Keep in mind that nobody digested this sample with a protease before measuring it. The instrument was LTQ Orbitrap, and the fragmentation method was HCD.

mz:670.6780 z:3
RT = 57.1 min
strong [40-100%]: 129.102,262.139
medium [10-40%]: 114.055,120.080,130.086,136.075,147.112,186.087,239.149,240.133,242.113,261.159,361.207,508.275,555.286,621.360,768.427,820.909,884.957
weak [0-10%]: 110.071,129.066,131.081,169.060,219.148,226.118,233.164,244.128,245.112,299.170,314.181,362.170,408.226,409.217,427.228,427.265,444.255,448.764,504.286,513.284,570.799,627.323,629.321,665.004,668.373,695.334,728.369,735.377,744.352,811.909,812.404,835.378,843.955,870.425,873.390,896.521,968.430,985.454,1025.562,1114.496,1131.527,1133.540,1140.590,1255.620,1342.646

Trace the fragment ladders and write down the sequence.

At charge 3+, a precursor m/z of 670.6780 gives a neutral mass of 2009.012 Da.

y series from the C-terminal end, starting value H2O + H+ (19.018):
y1 147.112: +128.094 = K
y2 262.139: +115.027 = D
y3 361.207: +99.068 = V
y4 508.275: +147.068 = F
y5 621.360: +113.085 = L/I
y6 768.427: +147.067 = F
y7 896.521: +128.094 = K
y8 1025.562: +129.041 = E
y9 1140.590: +115.028 = D
y10 1255.620: +115.030 = D
y11 1342.646: +87.026 = S
From the final y ion to the whole peptide (MH+): 667.37 = a gap, left open

b ladder, starting at 1.007 for a proton, read from the N-terminus:
b1 114.055: +113.048 = A with the terminal +42.01
b2 242.113: +128.058 = Q
b4 427.228: +185.115 = maybe G + K; order not shown
b5 555.286: +128.058 = Q
b6 668.373: +113.087 = L/I
b8 870.425: +202.052 = maybe D + S; order not shown
b9 985.454: +115.029 = D
b10 1114.496: +129.042 = E

From these steps alone: (+42.01)-AQ{185.115}QLSDDEKFLFVDK. L stands for leucine or isoleucine, which have the same mass.

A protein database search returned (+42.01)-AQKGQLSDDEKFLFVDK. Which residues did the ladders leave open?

Gap 185.115 -> KG (185.116)
Calculated mass 2009.011 Da; observed 2009.012 Da.

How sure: near certain
Peak identities: 147.112: y1; 262.139: y2; 361.207: y3; 508.275: y4; 621.360: y5; 768.427: y6; 896.521: y7; 448.764: y7²⁺; 1025.562: y8; 513.284: y8²⁺; 1140.590: y9; 570.799: y9²⁺; 1255.620: y10; 1342.646: y11; 728.369: y12²⁺; 820.909: y14²⁺; 884.957: y15²⁺; 114.055: b1; 242.113: b2; 427.228: b4; 555.286: b5; 668.373: b6; 870.425: b8; 985.454: b9; 1114.496: b10; 695.334: b12²⁺; 129.102: y1-H2O; 130.086: y1-NH3; 244.128: y2-H2O; 245.112: y2-NH3; 811.909: y14-H2O²⁺; 409.217: b4-H2O; 968.430: b9-NH3; 665.004: p-NH3³⁺; 186.087: int GQ; 233.164: int FL-CO; 261.159: int FL; 299.170: int GQL; 314.181: int QKG; 362.170: int FVD; 408.226: int FLF; 427.265: int KGQL; 120.080: imm(F); 812.404: y14-H2O²⁺ 13C